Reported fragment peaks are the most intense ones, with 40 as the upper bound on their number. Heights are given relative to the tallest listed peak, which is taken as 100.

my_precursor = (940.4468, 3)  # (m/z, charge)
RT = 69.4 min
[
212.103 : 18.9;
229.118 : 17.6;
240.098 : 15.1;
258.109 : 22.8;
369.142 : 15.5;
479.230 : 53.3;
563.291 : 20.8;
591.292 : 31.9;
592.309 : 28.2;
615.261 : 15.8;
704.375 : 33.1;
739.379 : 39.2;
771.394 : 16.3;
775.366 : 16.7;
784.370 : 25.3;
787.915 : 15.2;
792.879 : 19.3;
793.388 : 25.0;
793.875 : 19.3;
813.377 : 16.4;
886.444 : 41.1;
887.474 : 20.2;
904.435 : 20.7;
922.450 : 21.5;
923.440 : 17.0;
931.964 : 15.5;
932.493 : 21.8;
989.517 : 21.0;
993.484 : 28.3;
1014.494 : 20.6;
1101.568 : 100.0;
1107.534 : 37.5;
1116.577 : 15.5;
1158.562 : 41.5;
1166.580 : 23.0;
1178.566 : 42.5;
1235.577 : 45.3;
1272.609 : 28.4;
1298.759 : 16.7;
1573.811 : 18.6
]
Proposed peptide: HT[Formyl]GPGILSMANAGPNTNGSQFFIC[Carbamidomethyl]TAK, 0.65
What each peak is: [(212.103, "internal-PN"), (479.230, "y4"), (563.291, "a6"), (591.292, "b6"), (592.309, "y5"), (704.375, "b7"), (739.379, "y6"), (784.370, "y14-NH3(2+)"), (792.879, "y14(2+)"), (793.388, "y14(2+) isotope"), (886.444, "y7"), (904.435, "b9-H2O"), (922.450, "b9"), (993.484, "b10"), (1014.494, "y8"), (1107.534, "b11"), (1158.562, "y10"), (1178.566, "b12"), (1235.577, "b13"), (1272.609, "y11")]

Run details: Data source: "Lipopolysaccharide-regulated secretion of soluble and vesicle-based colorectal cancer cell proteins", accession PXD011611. The sample comes from Homo sapiens. Experimental condition: health: colorectal cancer. Protein cleavage by trypsin. The mass spectrometer used was Q Exactive, with HCD as the fragmentation method.